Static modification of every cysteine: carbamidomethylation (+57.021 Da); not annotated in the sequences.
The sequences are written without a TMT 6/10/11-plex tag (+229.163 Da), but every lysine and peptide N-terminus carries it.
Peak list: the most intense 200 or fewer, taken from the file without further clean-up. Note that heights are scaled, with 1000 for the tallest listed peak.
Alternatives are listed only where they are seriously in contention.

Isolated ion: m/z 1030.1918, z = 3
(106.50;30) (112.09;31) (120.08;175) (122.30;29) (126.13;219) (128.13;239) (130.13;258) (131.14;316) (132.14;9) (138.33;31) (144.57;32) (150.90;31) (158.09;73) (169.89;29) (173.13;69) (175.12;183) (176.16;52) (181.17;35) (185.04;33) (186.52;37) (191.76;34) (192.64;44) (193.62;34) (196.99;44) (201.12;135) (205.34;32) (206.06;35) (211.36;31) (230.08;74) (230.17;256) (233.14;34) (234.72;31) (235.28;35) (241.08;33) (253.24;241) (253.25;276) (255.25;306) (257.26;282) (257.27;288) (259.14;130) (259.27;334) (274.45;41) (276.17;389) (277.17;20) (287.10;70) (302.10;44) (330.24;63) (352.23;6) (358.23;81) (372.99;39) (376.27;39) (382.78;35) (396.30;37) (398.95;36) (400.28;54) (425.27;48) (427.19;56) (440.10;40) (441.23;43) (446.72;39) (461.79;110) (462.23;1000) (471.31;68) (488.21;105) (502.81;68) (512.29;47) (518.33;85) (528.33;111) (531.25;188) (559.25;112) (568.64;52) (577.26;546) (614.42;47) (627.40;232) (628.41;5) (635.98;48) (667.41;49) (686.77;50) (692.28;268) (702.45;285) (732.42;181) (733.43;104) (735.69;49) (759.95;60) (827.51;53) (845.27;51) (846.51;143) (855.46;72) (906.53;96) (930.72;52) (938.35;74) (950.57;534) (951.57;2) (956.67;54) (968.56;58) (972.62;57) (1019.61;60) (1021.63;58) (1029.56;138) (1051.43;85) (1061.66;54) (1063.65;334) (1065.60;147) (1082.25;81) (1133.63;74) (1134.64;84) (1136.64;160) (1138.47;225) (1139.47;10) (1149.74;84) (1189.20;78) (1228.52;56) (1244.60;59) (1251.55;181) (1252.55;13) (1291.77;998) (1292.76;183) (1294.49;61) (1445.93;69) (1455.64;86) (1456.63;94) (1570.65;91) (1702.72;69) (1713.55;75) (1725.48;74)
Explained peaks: [(175.12, "y1"), (276.17, "y2"), (462.23, "y4"), (577.26, "y5"), (692.28, "y6"), (938.35, "y8"), (1051.43, "y9"), (1138.47, "y10"), (1251.55, "y11"), (1455.64, "y13"), (1570.65, "y14"), (702.45, "b2"), (425.27, "b3++"), (950.57, "b4"), (1063.65, "b5"), (1291.77, "b7"), (759.95, "b9++"), (158.09, "y1-NH3"), (259.14, "y2-NH3"), (559.25, "y5-H2O"), (173.13, "internal-LS-CO"), (201.12, "internal-LS"), (230.08, "internal-ND"), (287.10, "internal-NDG"), (302.10, "internal-N[Deamidated]GE"), (112.09, "Imm-R-NH3"), (120.08, "Imm-F"), (230.17, "cleaved tag"), (126.13, "reporter"), (128.13, "reporter"), (130.13, "reporter"), (131.14, "reporter"), (132.14, "reporter M+1"), (277.17, "y2 M+1"), (951.57, "b4 M+1"), (1139.47, "y10 M+1"), (1252.55, "y11 M+1")]
Likeliest peptide: KDFTLLDINDGFLSLMDDN[Deamidated]GETR (prob. 0.99)
Formula: C129[13C]8H216N30[15N]2O46S
Bonds covered: 16 of 22
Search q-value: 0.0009
Protein: Translation initiation factor 5A (MGAL_10B070807, A0A8B6BUC5)
Neutral mass: 3087.554 Da
Residues whose order the peaks leave open: K1-D2, L6-D7, I8-N9, G11-F12, M16-D17, G20-E21

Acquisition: The sample was obtained from Mytilus galloprovincialis. The protease here was trypsin. MS/MS acquired on LTQ Orbitrap Elite.